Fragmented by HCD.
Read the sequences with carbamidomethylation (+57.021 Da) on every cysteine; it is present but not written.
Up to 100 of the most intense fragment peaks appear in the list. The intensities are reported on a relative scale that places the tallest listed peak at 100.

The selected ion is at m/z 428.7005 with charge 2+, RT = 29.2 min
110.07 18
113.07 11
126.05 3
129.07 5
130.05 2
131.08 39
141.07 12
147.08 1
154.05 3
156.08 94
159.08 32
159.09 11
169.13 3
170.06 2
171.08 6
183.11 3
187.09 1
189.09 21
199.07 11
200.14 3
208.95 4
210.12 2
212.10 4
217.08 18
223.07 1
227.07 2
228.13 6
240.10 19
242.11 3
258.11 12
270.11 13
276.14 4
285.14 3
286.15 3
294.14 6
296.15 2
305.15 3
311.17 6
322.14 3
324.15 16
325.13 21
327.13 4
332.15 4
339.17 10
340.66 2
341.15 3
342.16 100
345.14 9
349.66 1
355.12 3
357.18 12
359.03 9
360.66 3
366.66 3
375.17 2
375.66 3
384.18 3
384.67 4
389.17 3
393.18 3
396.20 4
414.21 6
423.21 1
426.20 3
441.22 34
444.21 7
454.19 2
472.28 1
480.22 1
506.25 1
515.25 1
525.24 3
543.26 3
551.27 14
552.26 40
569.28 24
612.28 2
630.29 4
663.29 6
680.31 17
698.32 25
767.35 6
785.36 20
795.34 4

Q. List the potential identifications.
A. ASEQVWH
Match confidence: 99%

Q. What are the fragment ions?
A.
mz,ion
156.08,y1
342.16,y2
441.22,y3
569.28,y4
285.14,y4++
698.32,y5
349.66,y5++
785.36,y6
393.18,y6++
159.08,b2
324.15,y2-H2O
423.21,y3-H2O
551.27,y4-H2O
552.26,y4-NH3
680.31,y5-H2O
340.66,y5-H2O++
341.15,y5-NH3++
767.35,y6-H2O
384.18,y6-H2O++
384.67,y6-NH3++
141.07,b2-H2O
270.11,b3-H2O
131.08,a2
189.09,int. SE-CO
199.07,int. SE-H2O
200.14,int. QV-CO
217.08,int. SE
228.13,int. QV
240.10,int. EQ-H2O
258.11,int. EQ
286.15,int. VW
327.13,int. SEQ-H2O
339.17,int. EQV-H2O
345.14,int. SEQ
357.18,int. EQV
414.21,int. QVW
444.21,int. SEQV
543.26,int. EQVW
110.07,H immonium
159.09,W immonium

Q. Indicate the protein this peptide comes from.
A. Golgi reassembly-stacking protein 1 (GORASP1, Q9BQQ3), residues 108 to 114.

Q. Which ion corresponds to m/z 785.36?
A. The peak at m/z 785.36 belongs to y6, i.e. the last 6 residues (SEQVWH), charge 1+.

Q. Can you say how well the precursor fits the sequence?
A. We calculate m/z 428.7010, so the error is -1.2 ppm.

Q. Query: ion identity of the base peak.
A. The peak at m/z 342.16 is the ion y2, which here means the last 2 residues (WH), charge 1+.